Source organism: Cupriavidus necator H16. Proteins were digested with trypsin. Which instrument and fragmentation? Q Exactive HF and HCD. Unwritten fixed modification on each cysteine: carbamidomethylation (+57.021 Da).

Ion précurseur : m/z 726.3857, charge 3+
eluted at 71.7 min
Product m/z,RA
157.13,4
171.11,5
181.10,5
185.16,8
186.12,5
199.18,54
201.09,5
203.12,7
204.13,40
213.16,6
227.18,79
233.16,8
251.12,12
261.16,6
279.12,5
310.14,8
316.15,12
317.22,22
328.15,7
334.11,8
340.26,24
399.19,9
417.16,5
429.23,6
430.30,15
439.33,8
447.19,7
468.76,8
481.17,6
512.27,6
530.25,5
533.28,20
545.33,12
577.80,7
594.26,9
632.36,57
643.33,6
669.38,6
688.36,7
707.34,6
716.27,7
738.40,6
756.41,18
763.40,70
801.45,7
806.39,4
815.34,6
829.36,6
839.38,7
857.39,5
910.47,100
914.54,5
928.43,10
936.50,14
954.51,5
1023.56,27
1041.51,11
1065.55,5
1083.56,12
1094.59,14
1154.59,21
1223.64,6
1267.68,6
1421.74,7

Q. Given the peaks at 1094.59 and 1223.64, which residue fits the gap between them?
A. That is a gap of 129.05, so it matches glutamate (E) (residue mass 129.04).

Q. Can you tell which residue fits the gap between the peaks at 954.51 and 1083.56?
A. The difference is 129.05, which corresponds to glutamate (E), residue mass 129.04.

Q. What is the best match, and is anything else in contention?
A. ILIVDDSPTEALFMSDLLGK
Confidence in the match: 99%
Other possibilities: none in contention

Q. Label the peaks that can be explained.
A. internal LG (171.11); internal IV-CO (185.16); y2-H2O (186.12); a2 (199.18); internal EA (201.09); y2 (204.13); internal IV (213.16); b2 (227.18); internal LF-CO (233.16); internal FM-CO (251.12); internal LF (261.16); internal FM (279.12); internal PTE-H2O (310.14); internal SDL (316.15); y3 (317.22); internal PTE (328.15); internal MSD (334.11); b3 (340.26); internal PTEA (399.19); internal VDDS (417.16); internal SDLL (429.23); y4 (430.30); b4 (439.33); internal MSDL (447.19); internal FMSD (481.17); internal PTEAL (512.27); y5 (545.33); y6 (632.36); b6 (669.38); b7-H2O (738.40); b7 (756.41); y7 (763.40); y8 (910.47); b9-H2O (936.50); b9 (954.51); y9 (1023.56); b10-H2O (1065.55); b10 (1083.56); y10 (1094.59); b11 (1154.59); y11 (1223.64); b12 (1267.68); y13 (1421.74)

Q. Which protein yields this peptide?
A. Response regulator (pilH, Q0KDN6), residues 7 to 26.